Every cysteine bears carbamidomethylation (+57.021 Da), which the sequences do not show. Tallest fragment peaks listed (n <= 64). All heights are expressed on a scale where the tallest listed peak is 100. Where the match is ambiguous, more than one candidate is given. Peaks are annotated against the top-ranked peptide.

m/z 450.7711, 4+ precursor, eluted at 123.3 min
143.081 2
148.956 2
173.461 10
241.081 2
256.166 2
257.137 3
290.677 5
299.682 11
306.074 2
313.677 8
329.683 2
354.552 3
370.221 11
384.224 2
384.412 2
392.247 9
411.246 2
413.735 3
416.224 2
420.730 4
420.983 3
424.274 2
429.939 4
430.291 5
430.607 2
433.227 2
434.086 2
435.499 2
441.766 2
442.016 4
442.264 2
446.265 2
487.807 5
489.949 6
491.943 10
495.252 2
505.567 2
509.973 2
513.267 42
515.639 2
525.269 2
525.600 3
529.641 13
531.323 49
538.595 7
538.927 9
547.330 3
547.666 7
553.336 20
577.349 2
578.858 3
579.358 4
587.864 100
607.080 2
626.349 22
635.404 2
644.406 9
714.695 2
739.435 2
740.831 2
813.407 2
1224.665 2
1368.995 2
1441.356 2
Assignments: 739.44: y6 | 370.22: y6^2 | 413.74: y7^2 | 487.81: b8^2 | 531.32: b9^2 | 354.55: b9^3 | 446.27: prec-H2O^4
Likeliest peptide: KQLQLLHLSVSLQHR
How sure: 50%

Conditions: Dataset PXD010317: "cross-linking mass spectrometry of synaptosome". The origin of the sample is Mus musculus. Experimental condition: run type: fraction series; strain: C57BL/6; material: hippocampus; extract: synaptosome fraction; treatment: DSSO cross-linking; fraction: SCX fraction 18. Protease used: trypsin. MS instrument: LTQ Orbitrap Elite | fragmentation: CID.